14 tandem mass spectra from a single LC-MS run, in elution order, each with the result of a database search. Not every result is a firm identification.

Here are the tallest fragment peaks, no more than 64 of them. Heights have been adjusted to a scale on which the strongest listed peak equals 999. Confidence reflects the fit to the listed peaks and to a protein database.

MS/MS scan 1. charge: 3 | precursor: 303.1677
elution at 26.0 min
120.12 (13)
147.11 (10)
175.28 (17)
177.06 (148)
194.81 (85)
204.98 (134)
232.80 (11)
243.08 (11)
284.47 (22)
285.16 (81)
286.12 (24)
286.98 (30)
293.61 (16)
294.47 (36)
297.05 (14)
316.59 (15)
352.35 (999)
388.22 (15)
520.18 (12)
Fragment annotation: y3²⁺ (194.81); y6²⁺ (352.35); y7³⁺ (284.47); b2 (204.98); b5 (520.18); a2 (177.06)
Sequences that fit: {"GFAEDLKK": "99%"}
Calculated mass: 906.4811 Da
Order taken from the database: A3-D5, L6-K8

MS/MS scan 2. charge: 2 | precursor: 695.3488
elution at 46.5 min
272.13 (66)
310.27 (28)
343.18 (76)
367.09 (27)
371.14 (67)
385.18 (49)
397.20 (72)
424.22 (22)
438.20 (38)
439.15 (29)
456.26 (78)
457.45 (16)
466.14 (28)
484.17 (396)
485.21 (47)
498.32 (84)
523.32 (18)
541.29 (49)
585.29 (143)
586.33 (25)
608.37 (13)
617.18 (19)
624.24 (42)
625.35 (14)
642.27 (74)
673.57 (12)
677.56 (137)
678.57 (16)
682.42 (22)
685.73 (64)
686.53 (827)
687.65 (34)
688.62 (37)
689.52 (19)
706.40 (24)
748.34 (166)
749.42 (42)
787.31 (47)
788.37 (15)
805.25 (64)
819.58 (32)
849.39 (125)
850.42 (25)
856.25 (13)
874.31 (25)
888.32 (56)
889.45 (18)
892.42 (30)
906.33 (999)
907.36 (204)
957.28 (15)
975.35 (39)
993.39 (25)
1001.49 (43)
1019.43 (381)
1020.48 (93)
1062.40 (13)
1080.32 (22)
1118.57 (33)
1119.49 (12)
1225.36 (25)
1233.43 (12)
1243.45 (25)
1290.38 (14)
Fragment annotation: y2 (310.27); y3 (397.20); y4 (498.32); y5 (585.29); y6 (748.34); y7 (849.39); y8 (906.33); y9 (1019.43); y10 (1118.57); b3 (272.13); b4 (371.14); b5 (484.17); b6 (541.29); b7 (642.27); b9 (892.42); b10 (993.39); b12 (1243.45); y8-H2O (888.32); y9-H2O (1001.49); b6-H2O (523.32); b7-H2O (624.24); b8-H2O (787.31); a4 (343.18); a5 (456.26); precursor-H2O²⁺ (686.53); b5 13C (485.21); y5 13C (586.33); y6 13C (749.42); y7 13C (850.42); y8 13C (907.36); y9 13C (1020.48); y10 13C (1119.49)
Sequences that fit: {"VGDVLGTYSTSYK": "99%"}
Calculated mass: 1388.6824 Da
Order taken from the database: V1-D3

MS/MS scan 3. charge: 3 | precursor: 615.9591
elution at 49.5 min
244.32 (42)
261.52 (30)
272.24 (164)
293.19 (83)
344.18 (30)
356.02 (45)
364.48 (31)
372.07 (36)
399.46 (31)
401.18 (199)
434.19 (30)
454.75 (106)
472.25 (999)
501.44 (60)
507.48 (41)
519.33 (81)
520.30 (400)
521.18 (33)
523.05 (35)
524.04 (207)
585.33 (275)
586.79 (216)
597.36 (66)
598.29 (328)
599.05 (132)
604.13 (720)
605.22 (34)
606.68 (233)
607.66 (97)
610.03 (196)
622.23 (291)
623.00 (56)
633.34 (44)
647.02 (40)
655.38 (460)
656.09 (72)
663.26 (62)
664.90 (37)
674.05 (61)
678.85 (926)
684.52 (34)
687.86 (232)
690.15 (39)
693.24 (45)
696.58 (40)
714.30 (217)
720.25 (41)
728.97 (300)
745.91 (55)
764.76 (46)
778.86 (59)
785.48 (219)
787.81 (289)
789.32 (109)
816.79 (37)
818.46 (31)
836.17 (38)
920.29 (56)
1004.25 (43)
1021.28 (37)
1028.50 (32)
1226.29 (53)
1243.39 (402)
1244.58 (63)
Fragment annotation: y2 (272.24); y3 (401.18); y4 (472.25); y5 (585.33); y5²⁺ (293.19); y8²⁺ (454.75); y9²⁺ (520.30); y11²⁺ (598.29); y12²⁺ (655.38); y13²⁺ (728.97); y14²⁺ (785.48); y14³⁺ (524.04); b12²⁺ (687.86); b14²⁺ (787.81); b4-H2O (519.33); b5-H2O (633.34); b7-H2O (789.32); b10-H2O²⁺ (586.79); b11-H2O²⁺ (622.23); b12-H2O²⁺ (678.85); b13-H2O²⁺ (714.30); precursor-H2O³⁺ (610.03)
Sequences that fit: {"EFIM(+15.99)NGVMHDAIAEPR": "99%"}
Calculated mass: 1844.8549 Da
Order taken from the database: E1-F2, G6-V7, H9-A11, P15-R16

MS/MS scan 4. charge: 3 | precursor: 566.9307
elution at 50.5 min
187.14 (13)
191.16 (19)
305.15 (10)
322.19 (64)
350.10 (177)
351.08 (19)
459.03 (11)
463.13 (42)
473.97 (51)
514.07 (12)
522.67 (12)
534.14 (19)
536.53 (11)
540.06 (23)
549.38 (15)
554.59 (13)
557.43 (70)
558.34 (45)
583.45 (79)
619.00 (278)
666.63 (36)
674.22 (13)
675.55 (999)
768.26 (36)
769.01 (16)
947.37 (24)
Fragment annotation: y10²⁺ (540.06); y11²⁺ (583.45); y12²⁺ (619.00); y13²⁺ (675.55); b2 (350.10); b3 (463.13); a2 (322.19); b2 13C (351.08)
Sequences that fit: {"YWLASYDDSGVTGHK": "90%"}
Calculated mass: 1697.7686 Da
Order taken from the database: Y1-W2, Y6-K15

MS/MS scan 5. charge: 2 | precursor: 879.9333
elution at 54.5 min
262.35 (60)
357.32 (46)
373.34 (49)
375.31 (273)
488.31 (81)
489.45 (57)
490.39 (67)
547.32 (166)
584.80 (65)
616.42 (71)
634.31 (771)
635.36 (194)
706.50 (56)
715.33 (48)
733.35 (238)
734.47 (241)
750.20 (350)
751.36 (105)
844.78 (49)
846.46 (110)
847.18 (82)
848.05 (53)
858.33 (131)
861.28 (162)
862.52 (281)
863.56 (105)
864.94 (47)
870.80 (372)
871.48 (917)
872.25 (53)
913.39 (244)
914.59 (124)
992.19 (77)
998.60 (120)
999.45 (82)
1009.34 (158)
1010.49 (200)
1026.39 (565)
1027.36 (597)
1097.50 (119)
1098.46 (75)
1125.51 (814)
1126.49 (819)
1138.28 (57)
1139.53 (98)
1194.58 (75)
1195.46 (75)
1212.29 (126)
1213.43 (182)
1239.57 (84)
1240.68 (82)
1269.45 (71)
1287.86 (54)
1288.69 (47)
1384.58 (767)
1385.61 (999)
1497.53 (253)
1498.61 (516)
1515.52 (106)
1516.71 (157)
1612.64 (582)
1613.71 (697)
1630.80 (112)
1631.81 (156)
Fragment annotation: y3 (375.31); y4 (490.39); y5 (547.32); y6 (634.31); y8 (846.46); y11 (1239.57); y13 (1515.52); b3 (373.34); b6 (750.20); b7 (913.39); b8 (1026.39); b9 (1125.51); b10 (1212.29); b11 (1269.45); b12 (1384.58); b13 (1497.53); b14 (1612.64); y3-H2O (357.32); y6-H2O (616.42); y7-H2O (715.33); y13-NH3 (1498.61); b10-H2O (1194.58); b10-NH3 (1195.46); a9 (1097.50); y7 or b6-NH3 (733.35); y9 or b8-NH3 (1009.34); precursor-H2O²⁺ (870.80); y6 13C (635.36); b6 13C (751.36); y11 13C (1240.68); b14 13C (1613.71)
Sequences that fit: {"SREFTEYIVSGDLDK": "99%"}
Calculated mass: 1757.8472 Da
Order taken from the database: S1-R2, T5-E6

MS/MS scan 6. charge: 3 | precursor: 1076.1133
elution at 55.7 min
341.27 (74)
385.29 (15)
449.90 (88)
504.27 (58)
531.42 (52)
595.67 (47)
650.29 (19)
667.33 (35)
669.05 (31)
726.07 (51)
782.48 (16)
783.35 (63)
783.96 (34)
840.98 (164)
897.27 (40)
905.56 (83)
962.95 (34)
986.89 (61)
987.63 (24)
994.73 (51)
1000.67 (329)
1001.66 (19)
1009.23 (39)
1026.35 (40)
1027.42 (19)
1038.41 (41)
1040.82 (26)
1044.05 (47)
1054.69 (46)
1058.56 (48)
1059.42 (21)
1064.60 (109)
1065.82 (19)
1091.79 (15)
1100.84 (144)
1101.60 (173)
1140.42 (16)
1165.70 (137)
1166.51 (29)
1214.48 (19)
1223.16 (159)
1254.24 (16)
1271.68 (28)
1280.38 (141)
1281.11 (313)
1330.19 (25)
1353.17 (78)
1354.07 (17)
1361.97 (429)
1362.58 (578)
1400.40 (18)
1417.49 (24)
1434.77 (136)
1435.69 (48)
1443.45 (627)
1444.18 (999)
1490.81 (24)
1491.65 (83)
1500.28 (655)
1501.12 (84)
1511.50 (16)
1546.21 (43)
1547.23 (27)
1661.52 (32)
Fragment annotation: y7²⁺ (449.90); y8²⁺ (531.42); y10²⁺ (669.05); y11²⁺ (726.07); y12²⁺ (783.35); y13²⁺ (840.98); y14²⁺ (905.56); y15²⁺ (986.89); y16²⁺ (1044.05); y18²⁺ (1100.84); y19²⁺ (1165.70); y20²⁺ (1223.16); y21²⁺ (1280.38); y22²⁺ (1361.97); y23²⁺ (1443.45); y23³⁺ (962.95); y24²⁺ (1500.28); y24³⁺ (1000.67); y25³⁺ (1038.41); b3 (341.27); b4 (504.27); b5 (667.33); b7 (897.27); b8 (1026.35); b10 (1140.42); b12 (1417.49); b14 (1661.52); y21-H2O²⁺ (1271.68); y22-H2O²⁺ (1353.17); y23-H2O²⁺ (1434.77); b8 13C (1027.42)
Sequences that fit: {"NLLYYDDEGGNYEDDNM(+15.99)QYEDEPRPR": "99%"}
Calculated mass: 3225.3105 Da
Order taken from the database: M17-Q18, E20-R26

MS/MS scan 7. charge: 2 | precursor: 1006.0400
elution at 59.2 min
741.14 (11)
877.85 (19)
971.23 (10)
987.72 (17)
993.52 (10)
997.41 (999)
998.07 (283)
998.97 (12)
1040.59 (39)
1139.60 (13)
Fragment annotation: y9 (1040.59); precursor-H2O²⁺ (997.41)
Sequences that fit: {"QETGDIEVVPEKVEILGR": "60%", "something else": "40%"}

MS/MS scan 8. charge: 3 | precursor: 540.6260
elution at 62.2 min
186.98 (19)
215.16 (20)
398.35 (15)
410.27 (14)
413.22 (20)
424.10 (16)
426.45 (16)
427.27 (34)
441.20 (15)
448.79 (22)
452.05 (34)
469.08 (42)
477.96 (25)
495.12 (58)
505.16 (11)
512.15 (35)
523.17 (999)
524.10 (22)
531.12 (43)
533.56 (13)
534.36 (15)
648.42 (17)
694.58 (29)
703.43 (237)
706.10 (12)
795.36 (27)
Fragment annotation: y7 (795.36); y8²⁺ (448.79); y13²⁺ (703.43); b2 (215.16); y13-H2O²⁺ (694.58); b9-H2O²⁺ (477.96)
Sequences that fit: {"TIPVVTITFDNNSAK": "90%"}
Calculated mass: 1618.8566 Da
Order taken from the database: T1-I2, P3-I7, F9-K15

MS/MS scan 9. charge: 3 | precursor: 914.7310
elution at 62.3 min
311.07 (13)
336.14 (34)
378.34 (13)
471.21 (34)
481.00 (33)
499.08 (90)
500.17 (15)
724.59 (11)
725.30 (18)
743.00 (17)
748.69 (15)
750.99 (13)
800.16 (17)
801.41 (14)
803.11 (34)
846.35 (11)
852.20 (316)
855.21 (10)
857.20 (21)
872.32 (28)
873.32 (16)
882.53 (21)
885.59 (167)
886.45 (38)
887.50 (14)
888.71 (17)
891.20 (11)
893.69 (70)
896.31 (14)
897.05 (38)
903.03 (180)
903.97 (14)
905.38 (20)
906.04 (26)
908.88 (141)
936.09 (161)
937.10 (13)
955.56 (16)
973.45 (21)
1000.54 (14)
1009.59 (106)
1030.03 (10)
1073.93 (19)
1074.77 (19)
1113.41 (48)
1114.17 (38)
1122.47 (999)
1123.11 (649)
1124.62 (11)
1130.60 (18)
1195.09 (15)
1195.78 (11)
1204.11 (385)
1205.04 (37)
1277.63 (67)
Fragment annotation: y15²⁺ (857.20); y16²⁺ (885.59); y17²⁺ (936.09); y18²⁺ (1009.59); y20²⁺ (1122.47); y21²⁺ (1204.11); y21³⁺ (803.11); y22²⁺ (1277.63); y22³⁺ (852.20); b3 (336.14); b4 (499.08); b8 (973.45); y20-H2O²⁺ (1113.41); a4 (471.21); precursor-H2O³⁺ (908.88); b4 13C (500.17)
Sequences that fit: {"STM(+15.99)YPEFTGNNWGLEEDIDHGSAR": "99%"}
Calculated mass: 2741.1664 Da
Order taken from the database: S1-T2, P5-E6, N10-R24

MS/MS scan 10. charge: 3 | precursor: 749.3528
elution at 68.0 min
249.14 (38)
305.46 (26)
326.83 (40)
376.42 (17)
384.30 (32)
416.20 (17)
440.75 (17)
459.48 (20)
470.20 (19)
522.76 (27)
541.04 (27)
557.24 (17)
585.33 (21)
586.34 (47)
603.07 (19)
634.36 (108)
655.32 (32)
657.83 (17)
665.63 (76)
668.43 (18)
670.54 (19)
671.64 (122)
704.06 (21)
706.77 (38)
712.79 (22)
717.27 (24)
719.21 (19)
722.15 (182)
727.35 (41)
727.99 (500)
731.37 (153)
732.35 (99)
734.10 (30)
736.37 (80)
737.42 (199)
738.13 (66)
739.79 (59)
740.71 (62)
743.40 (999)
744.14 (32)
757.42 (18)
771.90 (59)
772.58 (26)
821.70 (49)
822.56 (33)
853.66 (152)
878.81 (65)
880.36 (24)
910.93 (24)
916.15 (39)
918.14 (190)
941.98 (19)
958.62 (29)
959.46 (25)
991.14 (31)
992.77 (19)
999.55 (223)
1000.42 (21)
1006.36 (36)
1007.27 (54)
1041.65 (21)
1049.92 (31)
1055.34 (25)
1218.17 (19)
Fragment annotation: y6²⁺ (326.83); y8 (880.36); y13²⁺ (736.37); y14²⁺ (771.90); y15²⁺ (853.66); y16²⁺ (918.14); y17²⁺ (999.55); y18²⁺ (1049.92); b2 (249.14); b15²⁺ (916.15); y6-H2O (634.36); b12-H2O²⁺ (731.37); precursor-H2O³⁺ (743.40)
Sequences that fit: {"M(+15.99)TYEYASM(+15.99)LLMLDVHSPGR": "60%", "M(+15.99)TYEYASMLLM(+15.99)LDVHSPGR": "30%"}
These differ only in where the modification sits.

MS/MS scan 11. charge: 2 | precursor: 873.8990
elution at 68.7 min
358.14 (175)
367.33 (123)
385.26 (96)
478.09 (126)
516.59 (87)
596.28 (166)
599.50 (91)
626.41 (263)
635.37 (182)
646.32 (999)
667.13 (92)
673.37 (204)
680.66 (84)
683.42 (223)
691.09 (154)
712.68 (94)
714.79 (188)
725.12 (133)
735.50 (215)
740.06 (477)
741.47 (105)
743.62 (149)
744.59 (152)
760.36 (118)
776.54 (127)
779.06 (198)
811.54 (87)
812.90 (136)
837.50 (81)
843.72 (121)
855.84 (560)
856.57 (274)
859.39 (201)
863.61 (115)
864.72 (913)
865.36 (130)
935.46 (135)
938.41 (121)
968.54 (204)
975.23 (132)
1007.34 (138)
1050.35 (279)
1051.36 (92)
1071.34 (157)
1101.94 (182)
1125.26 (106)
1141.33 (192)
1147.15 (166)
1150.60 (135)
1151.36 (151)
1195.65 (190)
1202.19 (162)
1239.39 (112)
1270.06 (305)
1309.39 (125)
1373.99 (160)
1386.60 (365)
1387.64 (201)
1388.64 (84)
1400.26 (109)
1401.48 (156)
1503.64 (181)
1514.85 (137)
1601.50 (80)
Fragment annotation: y4 (478.09); y6 (735.50); y8 (935.46); y9 (1050.35); y10 (1151.36); b5 (596.28); y9 13C (1051.36)
Sequences that fit: {"GDFYLTDAEQEMISK": "99%"}
Calculated mass: 1745.7818 Da
Order taken from the database: G1-L5, A8-E9, Q10-E11, M12-K15

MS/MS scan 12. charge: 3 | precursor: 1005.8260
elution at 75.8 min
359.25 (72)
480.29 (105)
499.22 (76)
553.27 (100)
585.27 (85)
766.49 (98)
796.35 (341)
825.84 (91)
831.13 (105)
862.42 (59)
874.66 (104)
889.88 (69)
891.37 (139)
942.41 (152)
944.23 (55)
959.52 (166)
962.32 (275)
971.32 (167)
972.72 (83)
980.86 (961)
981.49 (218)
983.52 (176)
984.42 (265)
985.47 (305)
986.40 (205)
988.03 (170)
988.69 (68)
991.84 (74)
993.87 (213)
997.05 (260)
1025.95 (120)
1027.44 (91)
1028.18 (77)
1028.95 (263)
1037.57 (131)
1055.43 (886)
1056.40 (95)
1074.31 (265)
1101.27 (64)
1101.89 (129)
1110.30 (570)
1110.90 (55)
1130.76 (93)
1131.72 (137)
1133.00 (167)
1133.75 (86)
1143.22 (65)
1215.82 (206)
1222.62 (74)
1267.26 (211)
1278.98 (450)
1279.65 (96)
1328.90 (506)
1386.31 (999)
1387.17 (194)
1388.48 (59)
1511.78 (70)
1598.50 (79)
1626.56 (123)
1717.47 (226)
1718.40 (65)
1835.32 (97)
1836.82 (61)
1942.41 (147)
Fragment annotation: y3 (359.25); y5 (585.27); y7 (796.35); y8 (959.52); y8²⁺ (480.29); y9 (1074.31); y15²⁺ (874.66); y17²⁺ (980.86); y18²⁺ (1037.57); y19²⁺ (1101.89); y22²⁺ (1278.98); b8 (942.41); b9 (1055.43); b14 (1626.56); b17²⁺ (971.32); b19²⁺ (1110.30); b21²⁺ (1215.82); b24²⁺ (1386.31); b17-H2O²⁺ (962.32); b19-H2O²⁺ (1101.27); a9 (1027.44); y23²⁺ or b23²⁺ (1328.90); b9 13C (1056.40)
Sequences that fit: {"VFIVPEQELPDPDFTTLDYPNPEDPK": "90%"}
Calculated mass: 3014.4437 Da
Order taken from the database: V1-V4, P5-Q7, P10-D11, P12-F14, T15-L17, P20-N21, P22-E23, P25-K26

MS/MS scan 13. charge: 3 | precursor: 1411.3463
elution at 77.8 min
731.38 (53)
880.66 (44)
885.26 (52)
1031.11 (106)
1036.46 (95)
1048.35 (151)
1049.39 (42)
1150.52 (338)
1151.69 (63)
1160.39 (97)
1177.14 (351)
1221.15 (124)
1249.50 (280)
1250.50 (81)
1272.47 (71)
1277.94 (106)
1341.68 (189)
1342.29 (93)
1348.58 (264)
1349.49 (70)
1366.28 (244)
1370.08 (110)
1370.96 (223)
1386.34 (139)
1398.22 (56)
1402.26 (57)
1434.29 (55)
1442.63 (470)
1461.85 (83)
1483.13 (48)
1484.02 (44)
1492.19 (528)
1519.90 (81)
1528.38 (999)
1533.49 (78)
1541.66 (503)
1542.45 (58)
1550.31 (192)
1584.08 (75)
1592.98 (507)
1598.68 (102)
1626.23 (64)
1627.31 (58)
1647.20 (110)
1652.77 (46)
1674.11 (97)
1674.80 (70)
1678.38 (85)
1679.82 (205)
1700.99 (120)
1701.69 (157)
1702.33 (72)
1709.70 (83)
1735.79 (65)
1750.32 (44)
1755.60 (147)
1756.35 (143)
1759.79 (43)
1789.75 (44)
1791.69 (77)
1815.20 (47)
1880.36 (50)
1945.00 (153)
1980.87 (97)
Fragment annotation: y9 (1036.46); y10 (1150.52); y11 (1249.50); y12 (1348.58); y13 (1461.85); y16 (1759.79); y16²⁺ (880.66); y21²⁺ (1221.15); y22²⁺ (1277.94); y23²⁺ (1341.68); y24²⁺ (1398.22); y26²⁺ (1528.38); y27²⁺ (1592.98); y28²⁺ (1674.11); y29²⁺ (1709.70); b7 (885.26); b8 (1048.35); b9 (1177.14); b12 (1550.31); b13 (1678.38); b14 (1791.69); b20²⁺ (1272.47); b22²⁺ (1386.34); b23²⁺ (1442.63); b24²⁺ (1492.19); b25²⁺ (1541.66); b26²⁺ (1598.68); b30²⁺ (1815.20); b9-NH3 (1160.39); b12-NH3 (1533.49); b24-H2O²⁺ (1483.13); b28²⁺ or y29-H2O²⁺ (1700.99); b8 13C (1049.39); y10 13C (1151.69); y11 13C (1250.50); y12 13C (1349.49)
Sequences that fit: {"DYYENEAYEPYIQLYNQYLANLLVVNGFTQEEAVR": "90%"}
Calculated mass: 4231.0062 Da
Order taken from the database: D1-E6, P10-Y11, Y15-L19, N21-L22, G27-Q30, E31-R35

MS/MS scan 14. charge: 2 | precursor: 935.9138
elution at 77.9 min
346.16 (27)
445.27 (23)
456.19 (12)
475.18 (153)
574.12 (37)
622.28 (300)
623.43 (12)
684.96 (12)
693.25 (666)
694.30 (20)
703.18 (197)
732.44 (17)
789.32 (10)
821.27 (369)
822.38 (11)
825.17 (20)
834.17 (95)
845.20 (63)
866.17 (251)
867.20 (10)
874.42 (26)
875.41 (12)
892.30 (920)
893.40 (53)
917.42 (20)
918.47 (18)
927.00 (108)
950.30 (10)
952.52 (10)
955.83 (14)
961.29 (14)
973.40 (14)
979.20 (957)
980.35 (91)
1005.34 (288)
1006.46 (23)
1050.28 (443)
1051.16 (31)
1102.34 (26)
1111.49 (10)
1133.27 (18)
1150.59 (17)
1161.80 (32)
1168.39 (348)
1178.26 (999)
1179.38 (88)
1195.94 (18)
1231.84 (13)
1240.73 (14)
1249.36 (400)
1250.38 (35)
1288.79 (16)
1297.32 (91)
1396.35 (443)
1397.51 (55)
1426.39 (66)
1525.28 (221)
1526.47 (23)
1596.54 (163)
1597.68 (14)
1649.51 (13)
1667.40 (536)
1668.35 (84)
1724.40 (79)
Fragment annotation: y4 (346.16); y5 (475.18); y6 (622.28); y7 (693.25); y8 (821.27); y9 (892.30); y10 (1005.34); y11 (1168.39); y12 (1297.32); y13 (1426.39); b4 (574.12); b5 (703.18); b6 (866.17); b7 (979.20); b8 (1050.28); b9 (1178.26); b10 (1249.36); b11 (1396.35); b12 (1525.28); b13 (1596.54); b14 (1667.40); y9-H2O (874.42); precursor-H2O²⁺ (927.00); y6 13C (623.43); y7 13C (694.30); y8 13C (822.38); b6 13C (867.20); y9-H2O 13C (875.41); y9 13C (893.40); b7 13C (980.35); y10 13C (1006.46); b8 13C (1051.16); b9 13C (1179.38); b10 13C (1250.38); b11 13C (1397.51); b12 13C (1526.47); b13 13C (1597.68); b14 13C (1668.35)
Sequences that fit: {"EEWEEYIAQAFEAAGQ": "99%"}
Calculated mass: 1869.8057 Da
Order taken from the database: E1-W3, G15-Q16

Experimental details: Cell pellets sonicated, proteins separated by SDS-PAGE with in-gel digestion, or S-Trap plus basic pH reversed-phase fractionation for pairwise pellets; supernatants enriched with StrataClean beads then gel. C18 nanoLC, CID data-dependent MS/MS on LTQ Orbitrap, Velos Pro or Elite. Digest: trypsin. Fragmentation: CID. The fragment scans are low resolution (about ±0.5 m/z).